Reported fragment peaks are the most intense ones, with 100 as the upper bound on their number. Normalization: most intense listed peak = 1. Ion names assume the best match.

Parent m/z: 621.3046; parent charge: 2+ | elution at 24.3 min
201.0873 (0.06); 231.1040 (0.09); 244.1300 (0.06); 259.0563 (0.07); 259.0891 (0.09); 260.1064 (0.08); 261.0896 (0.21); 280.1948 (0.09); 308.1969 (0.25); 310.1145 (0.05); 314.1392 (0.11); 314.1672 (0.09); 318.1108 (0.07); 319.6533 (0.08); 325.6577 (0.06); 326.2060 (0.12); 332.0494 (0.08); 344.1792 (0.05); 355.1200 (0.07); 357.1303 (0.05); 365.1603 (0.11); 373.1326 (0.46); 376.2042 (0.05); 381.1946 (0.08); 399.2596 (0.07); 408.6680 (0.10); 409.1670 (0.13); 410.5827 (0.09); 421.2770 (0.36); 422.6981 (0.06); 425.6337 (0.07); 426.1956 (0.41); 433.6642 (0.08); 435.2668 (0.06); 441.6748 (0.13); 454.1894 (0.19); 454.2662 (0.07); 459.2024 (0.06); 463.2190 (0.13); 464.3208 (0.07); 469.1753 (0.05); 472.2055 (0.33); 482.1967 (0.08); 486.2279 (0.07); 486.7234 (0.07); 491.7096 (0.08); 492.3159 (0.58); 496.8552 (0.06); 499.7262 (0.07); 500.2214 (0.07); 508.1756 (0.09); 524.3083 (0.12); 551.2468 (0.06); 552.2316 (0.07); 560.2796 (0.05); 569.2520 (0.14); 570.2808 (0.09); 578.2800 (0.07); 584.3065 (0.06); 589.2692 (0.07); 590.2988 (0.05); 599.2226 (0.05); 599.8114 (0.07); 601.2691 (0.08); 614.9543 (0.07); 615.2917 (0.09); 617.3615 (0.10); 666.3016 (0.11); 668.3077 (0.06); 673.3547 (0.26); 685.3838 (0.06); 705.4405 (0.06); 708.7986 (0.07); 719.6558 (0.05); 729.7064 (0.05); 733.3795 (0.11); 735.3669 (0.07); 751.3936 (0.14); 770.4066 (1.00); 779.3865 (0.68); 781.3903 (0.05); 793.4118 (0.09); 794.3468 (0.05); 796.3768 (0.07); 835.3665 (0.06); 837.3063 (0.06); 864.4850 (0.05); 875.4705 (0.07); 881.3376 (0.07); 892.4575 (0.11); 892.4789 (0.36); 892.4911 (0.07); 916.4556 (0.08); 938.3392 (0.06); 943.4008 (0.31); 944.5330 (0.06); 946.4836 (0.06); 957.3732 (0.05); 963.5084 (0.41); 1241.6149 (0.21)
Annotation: 463.2190 y4, 673.3547 y6, 770.4066 y7, 259.0891 b2, 373.1326 b3, 472.2055 b4, 569.2520 b5, 666.3016 b6, 779.3865 b7, 892.4789 b8, 963.5084 b9, 261.0896 y2-H2O, 355.1200 b3-H2O, 454.1894 b4-H2O, 551.2468 b5-H2O, 552.2316 b5-NH3, 946.4836 b9-NH3, 751.3936 a7, 308.1969 int(PPI), 314.1672 int(LAE), 421.2770 int(PPIL), 492.3159 int(PPILA), 524.3083 int(PILAE)
Top hit: EENVPPILAEM (confidence 0.99)
PTMs: none
Molecular formula: C54H88N12O19S
Calculated monoisotopic mass: 1240.6009 Da
Matched intensity: 50%
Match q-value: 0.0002
Source protein: Glutaminase (glsA, B2UL96)
Taxon: Akkermansia muciniphila
Neutral mass: 1240.595 Da
Termini: one end was not made by the enzyme

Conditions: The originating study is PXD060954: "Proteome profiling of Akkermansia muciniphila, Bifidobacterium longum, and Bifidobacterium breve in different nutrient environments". The sample analysed here came from Akkermansia muciniphila ATCC BAA-835. enzyme=trypsin. MS used: timsTOF Pro.